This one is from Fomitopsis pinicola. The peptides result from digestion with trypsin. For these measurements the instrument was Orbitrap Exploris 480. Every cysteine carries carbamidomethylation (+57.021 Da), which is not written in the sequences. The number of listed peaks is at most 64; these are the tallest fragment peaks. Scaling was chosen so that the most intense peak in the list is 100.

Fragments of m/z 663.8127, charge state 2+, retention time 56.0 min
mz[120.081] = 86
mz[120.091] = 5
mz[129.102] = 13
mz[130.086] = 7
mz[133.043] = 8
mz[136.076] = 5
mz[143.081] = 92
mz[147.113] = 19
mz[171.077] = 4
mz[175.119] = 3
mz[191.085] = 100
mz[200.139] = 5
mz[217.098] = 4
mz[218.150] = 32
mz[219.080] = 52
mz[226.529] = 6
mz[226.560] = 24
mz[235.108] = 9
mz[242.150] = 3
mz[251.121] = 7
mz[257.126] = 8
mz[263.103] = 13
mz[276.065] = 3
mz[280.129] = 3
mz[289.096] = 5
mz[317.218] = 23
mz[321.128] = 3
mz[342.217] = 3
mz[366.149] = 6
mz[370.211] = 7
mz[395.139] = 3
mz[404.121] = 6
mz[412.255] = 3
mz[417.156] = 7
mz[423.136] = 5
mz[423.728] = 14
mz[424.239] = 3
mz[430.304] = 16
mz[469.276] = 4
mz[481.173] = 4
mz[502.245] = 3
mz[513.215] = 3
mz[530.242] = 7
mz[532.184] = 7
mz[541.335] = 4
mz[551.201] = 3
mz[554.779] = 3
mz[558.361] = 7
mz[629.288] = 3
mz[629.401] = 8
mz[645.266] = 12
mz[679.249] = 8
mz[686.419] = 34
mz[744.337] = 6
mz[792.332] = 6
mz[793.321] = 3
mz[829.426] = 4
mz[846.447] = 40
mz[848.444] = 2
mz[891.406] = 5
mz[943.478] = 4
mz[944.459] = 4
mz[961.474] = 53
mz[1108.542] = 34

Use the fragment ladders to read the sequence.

At charge 2+, a precursor m/z of 663.8127 gives a neutral mass of 1325.611 Da.

y ladder from the C-terminus, baseline water + proton = 19.018:
y1 147.113: +128.095 = K
y2 218.150: +71.037 = A
y3 317.218: +99.068 = V
y4 430.304: +113.086 = L/I
y5 558.361: +128.057 = Q
y6 629.401: +71.040 = A
y7 686.419: +57.018 = G
y8 846.447: +160.028 = C(+57.02)
y9 961.474: +115.027 = D
y10 1108.542: +147.068 = F
Intact peptide (MH+) less the final y ion: 218.08 = a gap that may be A + M(+15.99), or M + S (this step gives no order)

Reading from the N-terminal end, the b series starts at a proton (1.007):
b2 219.080: +218.073 = a gap that may be A + M(+15.99), or M + S (this step gives no order)
b3 366.149: +147.069 = F
b4 481.173: +115.024 = D

These singly charged ions give only part of the sequence: [218.073 Da]FDCGAQLVAK. L stands for leucine or isoleucine, which have the same mass.

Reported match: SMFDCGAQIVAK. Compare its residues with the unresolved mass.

Gap 218.073 -> SM (218.073)
The peptide's calculated mass is 1325.611 Da.

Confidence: 99%
Explained peaks: 147.113 -> y1 +K, 218.150 -> y2 +A, 317.218 -> y3 +V, 430.304 -> y4 +I, 558.361 -> y5 +Q, 629.401 -> y6 +A, 686.419 -> y7 +G, 846.447 -> y8 +C, 423.728 -> y8++, 961.474 -> y9 +D, 1108.542 -> y10 +F, 554.779 -> y10++, 219.080 -> b2 +SM, 366.149 -> b3 +F, 481.173 -> b4 +D, 129.102 -> y1-H2O, 130.086 -> y1-NH3, 200.139 -> y2-H2O, 541.335 -> y5-NH3, 829.426 -> y8-NH3, 943.478 -> y9-H2O, 944.459 -> y9-NH3, 191.085 -> a2, 235.108 -> int(FD-CO), 242.150 -> int(QI), 257.126 -> int(GAQ), 263.103 -> int(FD), 276.065 -> int(DC), 289.096 -> int(CGA), 370.211 -> int(GAQI), 404.121 -> int(DCGA), 412.255 -> int(AQIV), 417.156 -> int(CGAQ), 423.136 -> int(FDC), 120.081 -> F immonium, 133.043 -> C(cam) immonium